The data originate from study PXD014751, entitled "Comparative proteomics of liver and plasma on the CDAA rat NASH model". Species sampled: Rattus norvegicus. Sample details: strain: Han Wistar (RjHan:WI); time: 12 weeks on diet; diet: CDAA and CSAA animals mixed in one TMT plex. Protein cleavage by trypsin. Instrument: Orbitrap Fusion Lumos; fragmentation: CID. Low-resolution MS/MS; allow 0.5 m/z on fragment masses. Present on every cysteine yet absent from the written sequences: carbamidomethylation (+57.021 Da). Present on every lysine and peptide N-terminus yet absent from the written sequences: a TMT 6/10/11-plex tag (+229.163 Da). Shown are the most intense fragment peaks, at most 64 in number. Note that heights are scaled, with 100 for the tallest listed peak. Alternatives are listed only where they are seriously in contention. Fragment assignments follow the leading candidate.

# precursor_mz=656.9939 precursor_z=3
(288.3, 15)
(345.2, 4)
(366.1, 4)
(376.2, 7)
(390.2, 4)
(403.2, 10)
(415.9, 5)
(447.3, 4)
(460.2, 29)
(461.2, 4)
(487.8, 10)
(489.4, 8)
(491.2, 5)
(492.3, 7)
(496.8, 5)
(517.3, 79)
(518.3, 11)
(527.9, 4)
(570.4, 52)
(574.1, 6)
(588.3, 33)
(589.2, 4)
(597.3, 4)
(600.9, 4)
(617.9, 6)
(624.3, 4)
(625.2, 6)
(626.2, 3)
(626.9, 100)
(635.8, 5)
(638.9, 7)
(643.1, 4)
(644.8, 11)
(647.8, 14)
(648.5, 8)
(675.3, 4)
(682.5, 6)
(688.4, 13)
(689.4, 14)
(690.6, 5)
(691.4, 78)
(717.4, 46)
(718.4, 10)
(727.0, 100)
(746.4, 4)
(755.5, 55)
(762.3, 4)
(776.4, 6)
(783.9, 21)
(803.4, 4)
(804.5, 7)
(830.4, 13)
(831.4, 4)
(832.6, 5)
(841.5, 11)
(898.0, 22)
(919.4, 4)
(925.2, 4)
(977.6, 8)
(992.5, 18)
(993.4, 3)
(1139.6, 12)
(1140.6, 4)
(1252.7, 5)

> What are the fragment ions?
m/z 288.3: y2
m/z 403.2: y3
m/z 460.2: y4
m/z 588.3: y6
m/z 717.4: y7
m/z 830.4: y8
m/z 415.9: y8²⁺
m/z 977.6: y9
m/z 597.3: y11²⁺
m/z 647.8: y12²⁺
m/z 675.3: b5
m/z 776.4: b6
m/z 992.5: b8
m/z 496.8: b8²⁺
m/z 1139.6: b9
m/z 570.4: b9²⁺
m/z 1252.7: b10
m/z 626.9: b10²⁺
m/z 691.4: b11²⁺
m/z 755.5: b13²⁺
m/z 783.9: b14²⁺
m/z 841.5: b15²⁺
m/z 898.0: b16²⁺
m/z 689.4: y13-H2O²⁺
m/z 487.8: b8-H2O²⁺
m/z 617.9: b10-H2O²⁺
m/z 682.5: b11-H2O²⁺
m/z 746.4: b13-H2O²⁺
m/z 517.3: y5 or b3
m/z 727.0: y14²⁺ or b12²⁺
m/z 461.2: y4 M+1
m/z 589.2: y6 M+1
m/z 718.4: y7 M+1
m/z 831.4: y8 M+1
m/z 993.4: b8 M+1
m/z 1140.6: b9 M+1

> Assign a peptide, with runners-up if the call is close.
ADTGTTSEFIEAGGDIR
Reliability: 0.99

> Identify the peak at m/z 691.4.
mz=691.4; ion=b11²⁺; description=the first 11 residues (ADTGTTSEFIE), charge 2+